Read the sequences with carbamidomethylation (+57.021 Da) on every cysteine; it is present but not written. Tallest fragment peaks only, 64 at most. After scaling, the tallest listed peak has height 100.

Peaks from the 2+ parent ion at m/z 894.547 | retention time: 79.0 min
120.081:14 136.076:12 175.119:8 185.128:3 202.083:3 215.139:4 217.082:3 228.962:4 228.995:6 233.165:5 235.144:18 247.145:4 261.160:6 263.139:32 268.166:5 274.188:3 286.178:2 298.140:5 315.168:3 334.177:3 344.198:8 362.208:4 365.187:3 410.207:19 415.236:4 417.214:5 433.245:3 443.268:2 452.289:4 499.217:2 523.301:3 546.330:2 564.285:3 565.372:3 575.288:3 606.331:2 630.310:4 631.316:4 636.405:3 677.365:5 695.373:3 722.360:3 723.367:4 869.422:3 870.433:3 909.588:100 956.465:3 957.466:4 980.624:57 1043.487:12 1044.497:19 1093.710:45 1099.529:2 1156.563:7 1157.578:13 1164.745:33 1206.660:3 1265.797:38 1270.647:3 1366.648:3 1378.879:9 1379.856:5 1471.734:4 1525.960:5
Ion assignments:
ion	m/z
Imm-F	120.081
Imm-Y	136.076
y1+	175.119
internal-AL	185.128
internal-LT	215.139
internal-FL-CO	233.165
a2+	235.144
internal-VF	247.145
internal-FL	261.160
b2+	263.139
internal-PAV	268.166
y2+	274.188
internal-LTA	286.178
internal-FLT-H2O	344.198
internal-FLT	362.208
b3+	410.207
internal-FLTA	433.245
internal-PAVIA	452.289
internal-PAVIAL	565.372
b5-H2O+	606.331
b6-H2O+	677.365
b6+	695.373
y9+	909.588
y10+	980.624
y11+	1093.710
y12+	1164.745
y13+	1265.797
y14+	1378.879
y15+	1525.960
Proposed peptides:
- YVFLTALAPAVIALAVR: fairly high
Mods: none; Chemical formula: C87H142N20O20; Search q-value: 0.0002

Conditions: Conditions of this sample: organism: Metallosphaera javensis; material: whole cells; treatment: none (host monoculture). Digestion protease: trypsin. Mass spectrometer: Orbitrap Exploris 480. Fragmentation method: HCD.